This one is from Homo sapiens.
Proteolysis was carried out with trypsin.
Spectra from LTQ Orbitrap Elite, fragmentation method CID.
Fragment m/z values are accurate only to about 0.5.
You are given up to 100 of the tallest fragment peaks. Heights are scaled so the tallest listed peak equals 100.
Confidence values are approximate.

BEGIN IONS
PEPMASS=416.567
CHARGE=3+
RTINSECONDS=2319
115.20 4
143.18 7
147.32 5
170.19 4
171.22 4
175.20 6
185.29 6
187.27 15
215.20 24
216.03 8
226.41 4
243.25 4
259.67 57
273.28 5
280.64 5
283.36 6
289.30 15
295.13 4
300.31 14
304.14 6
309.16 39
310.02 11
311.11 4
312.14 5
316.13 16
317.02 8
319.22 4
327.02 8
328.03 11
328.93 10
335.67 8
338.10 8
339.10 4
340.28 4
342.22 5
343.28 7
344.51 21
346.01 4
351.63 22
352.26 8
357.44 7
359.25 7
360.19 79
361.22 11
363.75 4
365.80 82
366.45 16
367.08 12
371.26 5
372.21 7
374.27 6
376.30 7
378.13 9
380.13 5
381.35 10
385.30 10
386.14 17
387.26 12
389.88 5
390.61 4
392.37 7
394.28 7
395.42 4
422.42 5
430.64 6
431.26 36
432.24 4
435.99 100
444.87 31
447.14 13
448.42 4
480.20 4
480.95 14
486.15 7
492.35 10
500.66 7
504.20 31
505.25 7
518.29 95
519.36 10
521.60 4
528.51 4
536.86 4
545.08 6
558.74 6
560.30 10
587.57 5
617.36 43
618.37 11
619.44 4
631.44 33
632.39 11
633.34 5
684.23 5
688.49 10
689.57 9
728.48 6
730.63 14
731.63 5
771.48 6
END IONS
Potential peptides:
  K[Carbamidomethyl]NFIAVSAANR: 35%
  [Carbamidomethyl]-KNFIAVSAANR: 30%
  other: 35%
These differ only in where the modification sits.
Measured neutral mass: 1246.679 Da
Peak identities under the best match: 435.99 is b8-H2O++, 518.29 is y5, 365.80 is b6++, 360.19 is y3, 259.67 is y5++, 617.36 is y6, 309.16 is y6++, 431.26 is y4, 631.44 is b5, 444.87 is b8++, 316.13 is b5++, 289.30 is y2, 730.63 is b6, 300.31 is b2 or y6-H2O++, 447.14 is b3, 632.39 is b5 isotope, 361.22 is y3 isotope, 618.37 is y6 isotope, 519.36 is y5 isotope, 688.49 is y7, 560.30 is b4, 175.20 is y1, 731.63 is b6 isotope, 432.24 is y4 isotope